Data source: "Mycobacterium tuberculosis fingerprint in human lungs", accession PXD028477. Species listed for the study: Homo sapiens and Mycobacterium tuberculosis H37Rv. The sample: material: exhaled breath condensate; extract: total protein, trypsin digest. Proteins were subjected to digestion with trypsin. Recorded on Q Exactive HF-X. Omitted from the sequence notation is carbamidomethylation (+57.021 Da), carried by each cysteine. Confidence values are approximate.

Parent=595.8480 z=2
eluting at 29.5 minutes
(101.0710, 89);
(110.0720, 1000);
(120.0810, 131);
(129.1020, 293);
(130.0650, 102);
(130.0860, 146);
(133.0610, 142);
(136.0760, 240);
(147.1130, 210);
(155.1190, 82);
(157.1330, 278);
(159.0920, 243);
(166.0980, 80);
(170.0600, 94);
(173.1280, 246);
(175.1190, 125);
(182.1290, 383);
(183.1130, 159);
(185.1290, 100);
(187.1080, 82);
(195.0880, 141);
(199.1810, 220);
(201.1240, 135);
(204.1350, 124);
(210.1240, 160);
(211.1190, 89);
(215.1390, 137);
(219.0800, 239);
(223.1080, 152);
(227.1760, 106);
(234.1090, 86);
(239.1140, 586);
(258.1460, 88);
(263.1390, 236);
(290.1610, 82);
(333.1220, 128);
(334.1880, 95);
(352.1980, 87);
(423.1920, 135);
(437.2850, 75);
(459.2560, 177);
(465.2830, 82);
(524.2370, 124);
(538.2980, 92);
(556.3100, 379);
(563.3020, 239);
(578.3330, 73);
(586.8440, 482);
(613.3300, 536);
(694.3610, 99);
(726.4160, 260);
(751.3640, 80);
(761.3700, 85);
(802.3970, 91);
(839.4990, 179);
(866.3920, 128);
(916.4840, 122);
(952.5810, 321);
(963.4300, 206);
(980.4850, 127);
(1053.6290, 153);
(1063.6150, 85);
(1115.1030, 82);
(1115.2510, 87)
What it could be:
1. HTLLLGPPGTGK [high, 99%]
PTMs: none | Elemental formula: C54H91N15O15 | Monoisotopic mass: 1189.6819 Da | Mass error: -0.4 ppm | Share of listed intensity explained: 51% | Cleavages seen: 9 of 11 | Protein match: ESX-5 secretion system protein EccA5 (eccA5, P9WPI1) | Residues: 352-363 | Organism: Mycobacterium tuberculosis | Neutral mass: 1189.681 Da | Order not fixed by the main ion series: P8-T10
Annotated peaks:
(101.0710, 89) ?;
(110.0720, 1000) Imm-H;
(120.0810, 131) ?;
(129.1020, 293) y1-H2O;
(130.0650, 102) ?;
(130.0860, 146) y1-NH3;
(133.0610, 142) ?;
(136.0760, 240) ?;
(147.1130, 210) y1;
(155.1190, 82) ?;
(157.1330, 278) ?;
(159.0920, 243) ?;
(166.0980, 80) ?;
(170.0600, 94) ?;
(173.1280, 246) ?;
(175.1190, 125) ?;
(182.1290, 383) ?;
(183.1130, 159) ?;
(185.1290, 100) ?;
(187.1080, 82) y2-NH3;
(195.0880, 141) ?;
(199.1810, 220) internal LL-CO;
(201.1240, 135) ?;
(204.1350, 124) y2;
(210.1240, 160) ?;
(211.1190, 89) a2;
(215.1390, 137) internal TL;
(219.0800, 239) ?;
(223.1080, 152) ?;
(227.1760, 106) internal LL;
(234.1090, 86) ?;
(239.1140, 586) b2;
(258.1460, 88) ?;
(263.1390, 236) ?;
(290.1610, 82) ?;
(333.1220, 128) ?;
(334.1880, 95) b3-H2O;
(352.1980, 87) b3;
(423.1920, 135) ?;
(437.2850, 75) a4;
(459.2560, 177) y5;
(465.2830, 82) b4;
(524.2370, 124) ?;
(538.2980, 92) y6-H2O;
(556.3100, 379) y6;
(563.3020, 239) ?;
(578.3330, 73) ?;
(586.8440, 482) p-H2O++;
(613.3300, 536) y7;
(694.3610, 99) ?;
(726.4160, 260) y8;
(751.3640, 80) ?;
(761.3700, 85) ?;
(802.3970, 91) ?;
(839.4990, 179) y9;
(866.3920, 128) ?;
(916.4840, 122) ?;
(952.5810, 321) y10;
(963.4300, 206) ?;
(980.4850, 127) ?;
(1053.6290, 153) y11;
(1063.6150, 85) ?;
(1115.1030, 82) ?;
(1115.2510, 87) ?